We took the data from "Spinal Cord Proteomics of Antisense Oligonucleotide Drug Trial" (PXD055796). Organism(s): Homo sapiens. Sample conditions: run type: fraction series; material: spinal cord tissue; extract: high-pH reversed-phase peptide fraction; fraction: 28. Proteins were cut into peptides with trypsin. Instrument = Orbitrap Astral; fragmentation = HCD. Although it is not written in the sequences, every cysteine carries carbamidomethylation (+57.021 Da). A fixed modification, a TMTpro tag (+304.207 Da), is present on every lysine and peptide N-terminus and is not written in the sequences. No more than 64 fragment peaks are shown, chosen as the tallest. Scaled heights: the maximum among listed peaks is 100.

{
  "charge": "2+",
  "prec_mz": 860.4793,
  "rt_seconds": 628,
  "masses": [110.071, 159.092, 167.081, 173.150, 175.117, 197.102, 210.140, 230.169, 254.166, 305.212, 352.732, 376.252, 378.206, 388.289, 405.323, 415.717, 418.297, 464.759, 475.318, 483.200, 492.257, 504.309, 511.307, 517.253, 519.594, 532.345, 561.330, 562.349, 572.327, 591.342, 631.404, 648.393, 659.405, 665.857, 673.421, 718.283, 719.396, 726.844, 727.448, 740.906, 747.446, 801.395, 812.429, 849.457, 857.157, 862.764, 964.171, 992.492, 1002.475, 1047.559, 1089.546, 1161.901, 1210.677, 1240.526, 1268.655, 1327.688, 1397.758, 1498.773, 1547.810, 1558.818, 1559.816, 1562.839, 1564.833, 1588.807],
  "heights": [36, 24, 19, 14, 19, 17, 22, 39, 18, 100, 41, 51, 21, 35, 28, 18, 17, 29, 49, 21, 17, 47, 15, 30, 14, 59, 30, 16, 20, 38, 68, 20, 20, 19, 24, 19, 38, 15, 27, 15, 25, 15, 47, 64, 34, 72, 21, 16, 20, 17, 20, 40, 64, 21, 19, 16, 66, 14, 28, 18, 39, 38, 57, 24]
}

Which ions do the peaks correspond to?
175.117 (y1 +R); 517.253 (y4 +PMN); 992.492 (y9); 1089.546 (y10 +P); 376.252 (b1 +A); 475.318 (b2 +V); 532.345 (b3 +G); 631.404 (b4 +V); 1327.688 (y13-NH3); 305.212 (whole tag)

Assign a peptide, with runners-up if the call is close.
AVGVPALGFSPMNR (99%)

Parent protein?
Aminoacylase-1 (ACY1, Q03154), residues 354 to 367.

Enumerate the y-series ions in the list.
y1, y4, y9 and y10.

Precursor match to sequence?
theoretical_mz=860.4804; error=-1.3 ppm.